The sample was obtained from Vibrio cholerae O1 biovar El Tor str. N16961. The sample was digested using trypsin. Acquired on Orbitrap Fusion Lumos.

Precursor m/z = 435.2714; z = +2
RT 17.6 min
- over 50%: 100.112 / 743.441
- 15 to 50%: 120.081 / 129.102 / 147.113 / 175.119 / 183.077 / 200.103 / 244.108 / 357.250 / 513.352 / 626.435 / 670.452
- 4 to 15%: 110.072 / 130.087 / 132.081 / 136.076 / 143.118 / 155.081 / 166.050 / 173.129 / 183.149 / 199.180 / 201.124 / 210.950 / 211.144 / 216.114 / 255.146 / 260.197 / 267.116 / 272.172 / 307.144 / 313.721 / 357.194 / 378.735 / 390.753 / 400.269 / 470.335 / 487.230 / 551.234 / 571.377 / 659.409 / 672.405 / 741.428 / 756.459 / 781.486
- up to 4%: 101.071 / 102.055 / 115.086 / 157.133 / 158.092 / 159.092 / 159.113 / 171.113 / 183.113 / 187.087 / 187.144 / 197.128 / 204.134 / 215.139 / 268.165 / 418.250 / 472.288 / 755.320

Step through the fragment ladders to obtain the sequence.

The precursor's neutral mass is 868.528 Da, given m/z 435.2714 and charge 2+.

The y ladder begins at 19.018 (water plus a proton) and is read from the C-terminus:
y1 175.119: +156.101 = R
y2 272.172: +97.053 = P
y3 400.269: +128.097 = K
y4 513.352: +113.083 = L/I
y5 626.435: +113.083 = L/I
Subtract the last y ion from the whole peptide (MH+): 243.10 = possibly D + Q, or E + N, or G + W

b series, N-terminal residue first, counted from a proton (1.007):
b2 244.108: +243.101 = possibly D + Q, or E + N, or G + W
b3 357.194: +113.086 = L/I

Partial sequence: [243.101 Da]LLKPR. Mass does not tell L from I, so L stands for either.

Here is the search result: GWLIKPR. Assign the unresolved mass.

GW accounts for the 243.101 gap (calc. 243.101).
Peptide mass: 868.528 Da (calculated).

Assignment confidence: 0.98
Annotated peaks:
- y_1 +R, 175.119
- y_2 +P, 272.172
- y_3 +K, 400.269
- y_4 +I, 513.352
- y_5 +L, 626.435
- y_5^2, 313.721
- b_2 +GW, 244.108
- b_3 +L, 357.194
- y_1-17, 158.092
- y_2-17, 255.146
- a_2, 216.114
- Imm-W, 159.092